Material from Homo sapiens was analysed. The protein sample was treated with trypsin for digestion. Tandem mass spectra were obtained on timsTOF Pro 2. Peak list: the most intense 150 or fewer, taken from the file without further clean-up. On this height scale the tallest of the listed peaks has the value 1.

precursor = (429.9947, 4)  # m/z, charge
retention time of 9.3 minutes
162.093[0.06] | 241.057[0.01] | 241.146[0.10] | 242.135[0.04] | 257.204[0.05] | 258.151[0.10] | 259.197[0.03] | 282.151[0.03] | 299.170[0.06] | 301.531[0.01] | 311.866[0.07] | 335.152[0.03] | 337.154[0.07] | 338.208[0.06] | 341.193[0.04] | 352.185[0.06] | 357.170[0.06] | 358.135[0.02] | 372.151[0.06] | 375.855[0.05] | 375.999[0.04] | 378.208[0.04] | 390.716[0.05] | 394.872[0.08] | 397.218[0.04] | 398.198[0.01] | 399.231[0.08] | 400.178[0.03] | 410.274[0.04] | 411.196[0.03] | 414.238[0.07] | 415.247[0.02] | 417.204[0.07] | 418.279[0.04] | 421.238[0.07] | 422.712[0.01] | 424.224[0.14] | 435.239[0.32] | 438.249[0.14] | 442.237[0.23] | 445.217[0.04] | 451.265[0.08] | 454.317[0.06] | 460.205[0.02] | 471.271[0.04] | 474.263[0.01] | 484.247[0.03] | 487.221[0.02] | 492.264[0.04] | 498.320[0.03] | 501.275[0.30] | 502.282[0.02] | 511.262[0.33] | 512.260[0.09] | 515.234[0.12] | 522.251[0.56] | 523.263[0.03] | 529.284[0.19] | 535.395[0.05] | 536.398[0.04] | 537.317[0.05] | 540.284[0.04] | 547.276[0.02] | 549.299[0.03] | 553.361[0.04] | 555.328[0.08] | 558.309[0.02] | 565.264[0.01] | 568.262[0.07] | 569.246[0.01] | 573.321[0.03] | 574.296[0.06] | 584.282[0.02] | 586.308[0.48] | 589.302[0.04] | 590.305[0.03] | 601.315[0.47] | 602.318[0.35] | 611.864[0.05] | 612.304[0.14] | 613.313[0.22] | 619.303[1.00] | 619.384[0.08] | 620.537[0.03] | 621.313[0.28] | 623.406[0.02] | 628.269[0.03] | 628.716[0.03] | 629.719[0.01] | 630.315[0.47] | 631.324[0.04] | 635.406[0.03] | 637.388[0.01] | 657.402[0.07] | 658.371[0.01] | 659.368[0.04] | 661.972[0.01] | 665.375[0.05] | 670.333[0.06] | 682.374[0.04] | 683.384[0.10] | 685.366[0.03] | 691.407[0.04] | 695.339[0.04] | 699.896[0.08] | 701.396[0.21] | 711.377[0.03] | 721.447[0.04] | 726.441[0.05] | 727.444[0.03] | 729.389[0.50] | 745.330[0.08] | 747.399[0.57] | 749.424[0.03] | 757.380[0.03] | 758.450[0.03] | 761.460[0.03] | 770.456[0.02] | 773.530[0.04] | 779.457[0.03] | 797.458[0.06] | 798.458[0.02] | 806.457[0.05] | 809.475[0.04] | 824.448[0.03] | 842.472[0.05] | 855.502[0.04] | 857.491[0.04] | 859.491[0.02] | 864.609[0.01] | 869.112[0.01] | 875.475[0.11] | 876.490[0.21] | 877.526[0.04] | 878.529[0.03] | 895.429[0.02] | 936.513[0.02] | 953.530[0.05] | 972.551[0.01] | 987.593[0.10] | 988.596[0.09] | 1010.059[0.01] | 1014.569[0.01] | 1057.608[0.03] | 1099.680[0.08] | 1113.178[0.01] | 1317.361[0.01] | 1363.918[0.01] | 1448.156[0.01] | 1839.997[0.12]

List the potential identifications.
TRPSSTVIKKPSGGSSK (prob. 99%)

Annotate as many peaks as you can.
RPS internal	341.193
y5-18	417.204
b4-18	424.224
y9^2	438.249
b4	442.237
b5-18	511.262
y6	522.251
b6-18	612.304
y7	619.303
b6	630.315
b6 iso1	631.324
a7	701.396
b7-18	711.377
b7	729.389
y8	747.399
b8	842.472
y9-18	857.491
b9-17	953.530

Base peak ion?
The m/z 619.303 peak is y7, meaning the last 7 residues (PSGGSSK), charge 1+.